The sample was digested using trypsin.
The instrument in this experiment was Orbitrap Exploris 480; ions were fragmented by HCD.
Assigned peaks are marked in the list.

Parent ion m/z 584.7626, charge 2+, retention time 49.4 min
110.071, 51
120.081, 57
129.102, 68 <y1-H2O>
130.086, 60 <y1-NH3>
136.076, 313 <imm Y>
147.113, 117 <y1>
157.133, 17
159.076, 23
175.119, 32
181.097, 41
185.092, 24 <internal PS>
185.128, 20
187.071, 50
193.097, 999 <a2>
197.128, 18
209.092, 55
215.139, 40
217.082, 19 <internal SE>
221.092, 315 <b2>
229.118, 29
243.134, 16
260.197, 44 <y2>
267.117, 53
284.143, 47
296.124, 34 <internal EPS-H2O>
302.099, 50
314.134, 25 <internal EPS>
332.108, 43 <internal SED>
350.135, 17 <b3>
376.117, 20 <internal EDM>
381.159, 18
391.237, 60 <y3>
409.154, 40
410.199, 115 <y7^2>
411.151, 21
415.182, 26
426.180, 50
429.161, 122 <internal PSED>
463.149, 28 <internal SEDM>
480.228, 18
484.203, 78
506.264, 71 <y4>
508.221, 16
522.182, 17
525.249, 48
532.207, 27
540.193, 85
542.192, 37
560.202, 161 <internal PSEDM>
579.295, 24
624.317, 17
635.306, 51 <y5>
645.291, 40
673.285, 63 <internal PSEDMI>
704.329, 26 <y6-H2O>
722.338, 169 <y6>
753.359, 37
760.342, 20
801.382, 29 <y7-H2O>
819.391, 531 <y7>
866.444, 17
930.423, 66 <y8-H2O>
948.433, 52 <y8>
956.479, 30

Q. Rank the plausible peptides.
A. GYEPSEDMIK
Match confidence: 99%
Could also be: none

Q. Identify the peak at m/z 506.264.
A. The peak at m/z 506.264 is y4: the last 4 residues (DMIK), charge 1+.

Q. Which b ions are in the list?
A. b2 and b3.